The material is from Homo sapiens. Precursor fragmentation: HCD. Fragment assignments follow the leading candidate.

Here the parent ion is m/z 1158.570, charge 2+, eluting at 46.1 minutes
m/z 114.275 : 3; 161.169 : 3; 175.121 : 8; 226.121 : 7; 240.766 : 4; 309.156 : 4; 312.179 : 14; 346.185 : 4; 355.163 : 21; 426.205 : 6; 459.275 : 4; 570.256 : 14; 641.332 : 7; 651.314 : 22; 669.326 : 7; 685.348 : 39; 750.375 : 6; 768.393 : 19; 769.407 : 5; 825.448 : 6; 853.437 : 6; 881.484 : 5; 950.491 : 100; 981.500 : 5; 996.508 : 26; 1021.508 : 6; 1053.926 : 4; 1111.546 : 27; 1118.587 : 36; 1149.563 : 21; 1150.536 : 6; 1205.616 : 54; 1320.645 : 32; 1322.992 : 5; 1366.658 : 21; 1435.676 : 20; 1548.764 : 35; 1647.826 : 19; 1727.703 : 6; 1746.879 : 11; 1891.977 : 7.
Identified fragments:
| m/z | ion |
|---|---|
| 175.121 | y1 +R |
| 312.179 | y2 +H |
| 685.348 | y5 +PFE |
| 853.437 | y7 +PA |
| 950.491 | y8 +P |
| 1118.587 | y10 +PA |
| 1205.616 | y11 +S |
| 1320.645 | y12 +D |
| 1435.676 | y13 +D |
| 1548.764 | y14 +L |
| 1647.826 | y15 +V |
| 1746.879 | y16 +V |
| 981.500 | y19^2+ +AGS |
| 226.121 | b3 +PGA |
| 355.163 | b4 +E |
| 426.205 | b5 +A |
| 570.256 | b7 +GS |
| 669.326 | b8 +V |
| 768.393 | b9 +V |
| 881.484 | b10 +L |
| 996.508 | b11 +D |
| 1111.546 | b12 +D |
| 1366.658 | b15 +SPA |
| 651.314 | b8-H2O |
| 750.375 | b9-H2O |
| 641.332 | a8 |
| 1149.563 | p-H2O^2+ |
Best match: PGAEAGSVVLDDSPAPPAPFEHR (almost certain, 99%)
Mods: none | Formula: C102H154N28O34 | Matched intensity: 90% | Source protein: Myosin light chain kinase 3 (MYLK3, Q32MK0) | Precursor neutral mass: 2315.125 Da | Order taken from the database: P1-A3, G6-S7, P14-A15, P17-A18, P19-E21